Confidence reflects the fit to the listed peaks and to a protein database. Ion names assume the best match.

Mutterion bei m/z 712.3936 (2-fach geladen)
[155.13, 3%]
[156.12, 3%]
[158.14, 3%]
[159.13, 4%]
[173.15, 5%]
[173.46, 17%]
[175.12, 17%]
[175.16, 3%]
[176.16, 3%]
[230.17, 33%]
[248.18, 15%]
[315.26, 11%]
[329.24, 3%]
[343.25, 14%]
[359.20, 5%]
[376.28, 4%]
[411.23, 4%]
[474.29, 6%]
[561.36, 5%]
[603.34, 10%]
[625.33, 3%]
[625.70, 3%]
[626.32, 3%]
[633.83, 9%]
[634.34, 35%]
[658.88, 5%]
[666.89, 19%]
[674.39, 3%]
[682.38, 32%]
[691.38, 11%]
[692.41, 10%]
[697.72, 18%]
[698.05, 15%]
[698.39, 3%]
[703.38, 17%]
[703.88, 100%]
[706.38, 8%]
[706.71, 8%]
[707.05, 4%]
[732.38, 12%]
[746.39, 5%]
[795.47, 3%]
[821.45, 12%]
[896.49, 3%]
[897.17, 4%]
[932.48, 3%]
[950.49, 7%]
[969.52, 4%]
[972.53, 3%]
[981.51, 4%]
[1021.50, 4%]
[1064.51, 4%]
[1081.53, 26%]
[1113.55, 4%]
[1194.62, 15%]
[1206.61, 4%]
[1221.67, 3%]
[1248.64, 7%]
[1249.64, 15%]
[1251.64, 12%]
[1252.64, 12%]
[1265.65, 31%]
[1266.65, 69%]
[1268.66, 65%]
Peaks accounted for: 175.12 is y1 | 230.17 is whole tag | 315.26 is a1 | 343.25 is b1 | 411.23 is y4^2 | 474.29 is b2 | 603.34 is b3 | 692.41 is y3 | 703.38 is p-18^2 | 703.88 is p-17^2 | 732.38 is b4 | 821.45 is y4 | 932.48 is y5-18 | 950.49 is y5 | 1064.51 is y6-17 | 1081.53 is y6
Rank 1: (+229.16)-LMEEC(+57.02)K(+229.16)R (confidence 98%)
Formula: C54[13C]8H108N14[15N]2O17S2; Precursor mass error: -0.2 ppm; Intensity explained: 36%; Backbone bonds with an ion: 5 of 6; Protein match: Vesicle-associated membrane protein-associated protein A (VAPA, Q9P0L0); Protein's organism: Homo sapiens; Neutral mass: 1422.773 Da; Residues the ladder does not order: C5-K6

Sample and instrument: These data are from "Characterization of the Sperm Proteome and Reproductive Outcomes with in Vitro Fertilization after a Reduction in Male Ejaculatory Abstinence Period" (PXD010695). Source organism: Homo sapiens. Recorded for this sample: material: sperm from semen; clinical group: normal. The digestion used trypsin. MS2 spectra: HCD, acquired on Orbitrap Fusion.